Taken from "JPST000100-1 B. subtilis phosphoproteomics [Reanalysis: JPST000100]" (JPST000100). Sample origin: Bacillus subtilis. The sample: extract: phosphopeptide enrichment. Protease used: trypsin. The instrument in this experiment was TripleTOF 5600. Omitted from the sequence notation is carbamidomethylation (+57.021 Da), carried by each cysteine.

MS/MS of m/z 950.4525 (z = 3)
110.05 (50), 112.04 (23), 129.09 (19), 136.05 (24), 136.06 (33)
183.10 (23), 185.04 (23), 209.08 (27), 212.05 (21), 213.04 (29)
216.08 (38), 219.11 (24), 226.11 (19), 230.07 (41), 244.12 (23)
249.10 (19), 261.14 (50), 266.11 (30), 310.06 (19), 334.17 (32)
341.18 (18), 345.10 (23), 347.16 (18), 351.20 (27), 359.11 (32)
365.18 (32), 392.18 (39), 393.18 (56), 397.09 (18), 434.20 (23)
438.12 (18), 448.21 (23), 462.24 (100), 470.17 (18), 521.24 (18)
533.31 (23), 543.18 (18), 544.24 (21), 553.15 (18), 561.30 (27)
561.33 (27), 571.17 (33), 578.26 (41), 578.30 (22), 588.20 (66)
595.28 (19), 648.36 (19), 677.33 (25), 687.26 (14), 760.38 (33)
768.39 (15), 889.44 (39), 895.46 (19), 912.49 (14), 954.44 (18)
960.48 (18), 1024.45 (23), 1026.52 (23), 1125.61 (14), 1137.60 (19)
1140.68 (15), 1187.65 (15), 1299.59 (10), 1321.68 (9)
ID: DNDNEVPVHQVSYTNLAEM[+15.9949]VGEMNK
Confidence: 0.90
Also possible: none
Theoretical neutral mass: 2848.2644 Da
Precursor error: +25.0 ppm
Cleavages seen: 6 of 24
From protein: Uncharacterized protein YvyC (yvyC, P39737)
Residues: 25-49
Taxon: Bacillus subtilis
Precursor neutral mass: 2848.336 Da
Peak labels:
521.24 → y_4
571.17 → b_5-NH3
578.26 → y_5
588.20 → b_5
677.33 → y_6
687.26 → b_6
1024.45 → y_9